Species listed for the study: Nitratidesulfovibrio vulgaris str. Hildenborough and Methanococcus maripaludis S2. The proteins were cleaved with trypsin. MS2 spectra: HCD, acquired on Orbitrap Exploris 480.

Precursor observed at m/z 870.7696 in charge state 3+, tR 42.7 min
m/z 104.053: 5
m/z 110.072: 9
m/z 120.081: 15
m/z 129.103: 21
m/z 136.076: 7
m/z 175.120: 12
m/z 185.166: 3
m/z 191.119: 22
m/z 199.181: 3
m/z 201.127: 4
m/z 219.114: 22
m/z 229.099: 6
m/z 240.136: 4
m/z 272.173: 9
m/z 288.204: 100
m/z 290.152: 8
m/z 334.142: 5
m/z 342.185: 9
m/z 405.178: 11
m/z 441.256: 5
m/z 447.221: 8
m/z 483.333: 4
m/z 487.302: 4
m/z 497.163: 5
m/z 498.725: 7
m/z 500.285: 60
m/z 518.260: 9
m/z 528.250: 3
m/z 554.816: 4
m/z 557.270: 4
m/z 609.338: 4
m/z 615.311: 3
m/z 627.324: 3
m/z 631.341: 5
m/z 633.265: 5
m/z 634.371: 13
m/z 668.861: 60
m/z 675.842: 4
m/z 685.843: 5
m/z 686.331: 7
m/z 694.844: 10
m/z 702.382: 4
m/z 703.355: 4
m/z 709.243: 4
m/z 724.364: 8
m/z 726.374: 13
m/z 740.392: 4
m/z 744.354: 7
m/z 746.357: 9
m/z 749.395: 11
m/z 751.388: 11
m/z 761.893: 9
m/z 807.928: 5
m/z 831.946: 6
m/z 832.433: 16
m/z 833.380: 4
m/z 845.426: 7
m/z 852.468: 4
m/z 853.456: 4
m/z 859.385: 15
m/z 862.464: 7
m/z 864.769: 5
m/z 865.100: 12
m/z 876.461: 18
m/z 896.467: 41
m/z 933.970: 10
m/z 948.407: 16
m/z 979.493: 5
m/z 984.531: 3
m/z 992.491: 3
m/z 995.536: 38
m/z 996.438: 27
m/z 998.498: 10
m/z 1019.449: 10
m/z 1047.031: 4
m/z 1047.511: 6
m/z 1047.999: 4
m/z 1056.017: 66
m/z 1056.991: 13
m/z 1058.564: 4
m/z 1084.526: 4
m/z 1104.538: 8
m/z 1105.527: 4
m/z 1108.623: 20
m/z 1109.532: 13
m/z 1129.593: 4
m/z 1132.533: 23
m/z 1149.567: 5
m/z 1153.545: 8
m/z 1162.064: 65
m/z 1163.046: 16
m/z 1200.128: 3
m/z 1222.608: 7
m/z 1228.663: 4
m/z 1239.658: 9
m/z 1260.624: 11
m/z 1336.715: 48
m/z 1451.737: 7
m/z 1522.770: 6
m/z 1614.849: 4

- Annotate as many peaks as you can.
  175.120 y(1) +R; 288.204 y(2) +I; 500.285 y(4) +PD; 615.311 y(5) +D; 744.354 y(6) +E; 859.385 y(7) +D; 996.438 y(8) +H; 498.725 y(8)²⁺; 1109.532 y(9) +L; 1222.608 y(10) +L; 675.842 y(11)²⁺ +Q; 831.946 y(14)²⁺ +ALK; 557.270 b(5); 833.380 b(7) +EF; 948.407 b(8) +D; 1019.449 b(9) +A; 1132.533 b(10) +L; 1260.624 b(11) +K; 694.844 b(12)²⁺ +Q; 751.388 b(13)²⁺ +L; 1614.849 b(14) +L; 807.928 b(14)²⁺; 876.461 b(15)²⁺ +H; 933.970 b(16)²⁺ +D; 998.498 b(17)²⁺ +E; 1056.017 b(18)²⁺ +D; 1104.538 b(19)²⁺ +P; 1162.064 b(20)²⁺ +D; 685.843 b(12)-H2O²⁺; 686.331 b(12)-NH3²⁺; 1153.545 b(20)-NH3²⁺; 201.127 a(2); 864.769 prec-H2O³⁺; 865.100 prec-NH3³⁺; 334.142 int. FDA; 483.333 int. LKQL; 497.163 int. HDED; 110.072 immonium H; 120.081 immonium F

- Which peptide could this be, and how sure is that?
    DIGRDEFDALKQLLHDEDPDIR - 99%

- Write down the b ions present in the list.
  b5, b7, b8, b9, b10, b11, b12, b13, b14, b15, b16, b17, b18, b19 and b20.

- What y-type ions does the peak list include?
  y1, y2, y4, y5, y6, y7, y8, y9, y10, y11 and y14.